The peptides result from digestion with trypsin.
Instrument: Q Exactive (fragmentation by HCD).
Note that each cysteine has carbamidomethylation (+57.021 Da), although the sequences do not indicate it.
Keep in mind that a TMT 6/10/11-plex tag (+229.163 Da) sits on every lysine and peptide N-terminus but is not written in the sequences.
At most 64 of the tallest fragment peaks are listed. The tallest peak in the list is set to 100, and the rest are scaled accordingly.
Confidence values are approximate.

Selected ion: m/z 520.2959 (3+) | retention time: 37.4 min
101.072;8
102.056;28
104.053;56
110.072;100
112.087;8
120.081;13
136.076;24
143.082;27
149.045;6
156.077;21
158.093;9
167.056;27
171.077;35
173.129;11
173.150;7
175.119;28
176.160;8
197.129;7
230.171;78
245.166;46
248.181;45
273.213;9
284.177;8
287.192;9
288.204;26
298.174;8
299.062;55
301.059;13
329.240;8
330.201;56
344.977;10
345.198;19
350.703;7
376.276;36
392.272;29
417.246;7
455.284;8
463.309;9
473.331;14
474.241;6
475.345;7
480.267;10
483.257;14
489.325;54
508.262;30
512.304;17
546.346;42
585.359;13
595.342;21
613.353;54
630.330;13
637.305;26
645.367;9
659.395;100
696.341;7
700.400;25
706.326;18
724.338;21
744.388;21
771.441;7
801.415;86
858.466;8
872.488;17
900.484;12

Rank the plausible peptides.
{"GPAGTMGVP(ox)GP(ox)K": "90%"}

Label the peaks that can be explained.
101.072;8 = unassigned
102.056;28 = unassigned
104.053;56 = M immonium
110.072;100 = unassigned
112.087;8 = unassigned
120.081;13 = unassigned
136.076;24 = unassigned
143.082;27 = unassigned
149.045;6 = unassigned
156.077;21 = unassigned
158.093;9 = unassigned
167.056;27 = unassigned
171.077;35 = unassigned
173.129;11 = unassigned
173.150;7 = unassigned
175.119;28 = unassigned
176.160;8 = unassigned
197.129;7 = unassigned
230.171;78 = cleaved tag
245.166;46 = y2^2
248.181;45 = unassigned
273.213;9 = unassigned
284.177;8 = unassigned
287.192;9 = b1
288.204;26 = unassigned
298.174;8 = unassigned
299.062;55 = unassigned
301.059;13 = unassigned
329.240;8 = unassigned
330.201;56 = y4^2
344.977;10 = unassigned
345.198;19 = unassigned
350.703;7 = unassigned
376.276;36 = y1
392.272;29 = unassigned
417.246;7 = unassigned
455.284;8 = b3
463.309;9 = unassigned
473.331;14 = unassigned
474.241;6 = unassigned
475.345;7 = unassigned
480.267;10 = unassigned
483.257;14 = unassigned
489.325;54 = y2
508.262;30 = unassigned
512.304;17 = b4
546.346;42 = y3
585.359;13 = a5
595.342;21 = b5-H2O
613.353;54 = b5
630.330;13 = unassigned
637.305;26 = unassigned
645.367;9 = unassigned
659.395;100 = y4
696.341;7 = unassigned
700.400;25 = unassigned
706.326;18 = unassigned
724.338;21 = unassigned
744.388;21 = b6
771.441;7 = unassigned
801.415;86 = b7
858.466;8 = unassigned
872.488;17 = a8
900.484;12 = b8

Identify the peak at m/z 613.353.
The peak at m/z 613.353 belongs to b5, i.e. the first 5 residues (GPAGT), charge 1+.

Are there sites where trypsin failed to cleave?
Zero.

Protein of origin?
Collagen, type V, alpha 2a (COL5A2, I3JAE2), residues 360 to 371.